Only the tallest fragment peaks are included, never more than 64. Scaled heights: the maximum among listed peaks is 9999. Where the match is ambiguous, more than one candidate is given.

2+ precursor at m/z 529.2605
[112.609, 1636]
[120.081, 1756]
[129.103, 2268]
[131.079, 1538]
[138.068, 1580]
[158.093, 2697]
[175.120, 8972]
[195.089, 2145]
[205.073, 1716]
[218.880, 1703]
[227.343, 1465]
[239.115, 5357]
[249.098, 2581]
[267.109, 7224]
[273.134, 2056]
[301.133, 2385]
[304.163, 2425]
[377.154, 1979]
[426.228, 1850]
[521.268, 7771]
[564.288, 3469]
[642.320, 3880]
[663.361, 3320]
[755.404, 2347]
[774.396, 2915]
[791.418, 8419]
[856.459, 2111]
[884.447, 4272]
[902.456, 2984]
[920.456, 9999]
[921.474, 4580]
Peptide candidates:
- HEQVGNFAR, 0.99
Modified residues: none
Molecular formula: C45H68N16O14
Calculated mass: 1056.5101 Da
Precursor mass error: -3.4 ppm
Protein: Elongin-A (Eloa, Q8CB77)
Neutral mass: 1056.506 Da
Residues the ladder does not order: G5-A8
Matched peaks:
m/z 920.456: y8
m/z 175.120: y1
m/z 791.418: y7
m/z 267.109: b2
m/z 239.115: a2
m/z 564.288: y5
m/z 663.361: y6
m/z 902.456: y8-H2O
m/z 774.396: y7-NH3
m/z 158.093: y1-NH3
m/z 249.098: b2-H2O
m/z 377.154: b3-H2O
m/z 120.081: imm F

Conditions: The sample under study is from Mus musculus. Enzymatic digestion was performed using trypsin. The peptide ions were fragmented by HCD; the mass spectrometer was Orbitrap Exploris 480.